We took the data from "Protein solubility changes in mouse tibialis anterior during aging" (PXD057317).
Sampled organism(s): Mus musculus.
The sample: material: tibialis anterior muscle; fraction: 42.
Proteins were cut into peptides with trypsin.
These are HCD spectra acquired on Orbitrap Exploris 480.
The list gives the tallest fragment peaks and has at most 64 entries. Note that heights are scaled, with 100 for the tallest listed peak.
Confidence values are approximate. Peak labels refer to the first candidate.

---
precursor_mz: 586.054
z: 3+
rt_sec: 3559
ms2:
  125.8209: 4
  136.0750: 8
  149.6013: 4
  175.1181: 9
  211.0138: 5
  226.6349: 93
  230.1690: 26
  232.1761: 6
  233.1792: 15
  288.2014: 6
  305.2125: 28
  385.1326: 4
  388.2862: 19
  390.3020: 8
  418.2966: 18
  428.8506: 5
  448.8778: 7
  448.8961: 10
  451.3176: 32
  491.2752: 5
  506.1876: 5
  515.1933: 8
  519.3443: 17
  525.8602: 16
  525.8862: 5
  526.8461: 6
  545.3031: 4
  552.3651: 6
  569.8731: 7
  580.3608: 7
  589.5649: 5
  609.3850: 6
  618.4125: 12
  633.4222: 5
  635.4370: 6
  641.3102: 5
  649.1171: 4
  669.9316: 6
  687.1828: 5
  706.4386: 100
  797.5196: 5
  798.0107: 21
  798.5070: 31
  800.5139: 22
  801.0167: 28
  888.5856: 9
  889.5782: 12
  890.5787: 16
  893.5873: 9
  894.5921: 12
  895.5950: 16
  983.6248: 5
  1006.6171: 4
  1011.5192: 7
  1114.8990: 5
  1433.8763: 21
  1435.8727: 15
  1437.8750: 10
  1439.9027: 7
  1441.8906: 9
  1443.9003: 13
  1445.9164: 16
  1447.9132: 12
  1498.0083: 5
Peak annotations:
451.3176 → y1 +K(tmtpro)
552.3651 → y2 +T
609.3850 → y3 +G
706.4386 → y4 +P
569.8731 → y5(2+) +K(tmtpro)
669.9316 → y7(2+) +TV
418.2966 → b1 +(tmtpro)-L
519.3443 → b2 +T
618.4125 → b3 +V
525.8602 → b4(2+) +K(tmtpro)
390.3020 → a1
633.4222 → int. TVK(tmtpro)
305.2125 → cleaved tag
Best candidate: (tmtpro)-LTVK(tmtpro)PGTK(tmtpro)
Probability correct: 0.99
Bond coverage: 7 of 7; From protein: Poly [ADP-ribose] polymerase 1 (Parp1, P11103); Protein positions: 654-661; Taxon: Mus musculus; Neutral mass: 1755.140 Da; Stretches of unproven order: none